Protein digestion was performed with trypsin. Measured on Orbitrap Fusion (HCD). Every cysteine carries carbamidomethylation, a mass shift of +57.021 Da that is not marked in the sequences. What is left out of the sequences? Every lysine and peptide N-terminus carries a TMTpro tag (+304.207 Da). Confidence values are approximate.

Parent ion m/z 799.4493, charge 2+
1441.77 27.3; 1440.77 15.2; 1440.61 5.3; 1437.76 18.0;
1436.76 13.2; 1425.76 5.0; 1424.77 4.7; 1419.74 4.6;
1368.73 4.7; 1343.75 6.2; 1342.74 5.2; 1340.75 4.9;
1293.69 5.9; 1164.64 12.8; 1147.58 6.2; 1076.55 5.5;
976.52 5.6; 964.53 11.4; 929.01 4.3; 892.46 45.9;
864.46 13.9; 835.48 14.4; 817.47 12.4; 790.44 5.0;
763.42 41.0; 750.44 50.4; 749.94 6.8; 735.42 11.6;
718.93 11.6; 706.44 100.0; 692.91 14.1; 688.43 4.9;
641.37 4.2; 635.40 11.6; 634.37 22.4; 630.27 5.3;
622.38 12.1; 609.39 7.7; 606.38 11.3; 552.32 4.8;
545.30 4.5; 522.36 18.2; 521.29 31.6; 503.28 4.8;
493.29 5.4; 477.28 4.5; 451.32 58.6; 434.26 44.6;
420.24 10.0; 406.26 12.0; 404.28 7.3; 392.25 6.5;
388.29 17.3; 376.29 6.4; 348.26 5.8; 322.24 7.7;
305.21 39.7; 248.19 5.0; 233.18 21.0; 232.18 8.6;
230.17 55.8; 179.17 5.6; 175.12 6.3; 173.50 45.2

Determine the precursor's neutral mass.
1596.884 Da. Working: subtract the proton mass 1.00728 from the m/z, then multiply by 2.

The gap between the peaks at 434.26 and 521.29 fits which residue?
The interval measures 87.03 and matches serine (S), residue mass 87.03.

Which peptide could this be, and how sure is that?
ESIEEPSAK
Probability: 99%

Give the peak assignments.
* 706.44 = y4
* 451.32 = y1
* 892.46 = b5
* 434.26 = b1
* 763.42 = b4
* 305.21 = tag ion
* 521.29 = b2
* 634.37 = b3
* 522.36 = y2
* 835.48 = y5
* 864.46 = a5
* 1164.64 = y8
* 817.47 = y5-H2O
* 406.26 = a1
* 735.42 = a4
* 964.53 = y6
* 606.38 = a3
* 609.39 = y3
* 1147.58 = b8
* 1076.55 = b7
* 493.29 = a2
* 790.44 = precursor-H2O²⁺
* 688.43 = y4-H2O
* 503.28 = b2-H2O

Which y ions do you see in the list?
y1, y2, y3, y4, y5, y6 and y8.

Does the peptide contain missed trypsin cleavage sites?
None present.